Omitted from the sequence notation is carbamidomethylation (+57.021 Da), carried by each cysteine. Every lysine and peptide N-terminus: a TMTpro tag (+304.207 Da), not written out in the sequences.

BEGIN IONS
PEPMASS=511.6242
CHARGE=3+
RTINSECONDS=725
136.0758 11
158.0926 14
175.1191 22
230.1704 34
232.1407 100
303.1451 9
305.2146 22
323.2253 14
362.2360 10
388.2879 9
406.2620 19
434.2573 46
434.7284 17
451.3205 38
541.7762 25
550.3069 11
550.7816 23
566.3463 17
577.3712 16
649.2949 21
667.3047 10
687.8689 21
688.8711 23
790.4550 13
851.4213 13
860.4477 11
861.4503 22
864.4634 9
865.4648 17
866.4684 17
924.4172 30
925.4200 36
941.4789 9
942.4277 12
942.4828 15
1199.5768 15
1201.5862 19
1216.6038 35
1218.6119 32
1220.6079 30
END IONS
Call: EYRDVDK
Certainty: probable, 95%
Modified residues: only the fixed ones
Elemental formula: C55[13C]14H111N13[15N]4O21
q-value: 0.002
Source protein: Adenylyl cyclase-associated protein 1 (Cap1, Q08163)
Measured neutral mass: 1531.851 Da
Matched peaks: y(1)+ = 451.3205; y(2)+ = 566.3463; y(6)++ = 550.3069; b(1)+ = 434.2573; b(4)++ = 434.7284; b(6)++ = 541.7762; b(4)-NH3+ = 851.4213; a(1)+ = 406.2620; imm. Y = 136.0758; intact tag = 305.2146

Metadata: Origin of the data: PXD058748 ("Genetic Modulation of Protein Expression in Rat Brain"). Species sampled: Rattus norvegicus. Experimental condition: material: whole brain. enzyme=trypsin. Fragmentation was carried out by HCD, with Orbitrap Fusion as the instrument.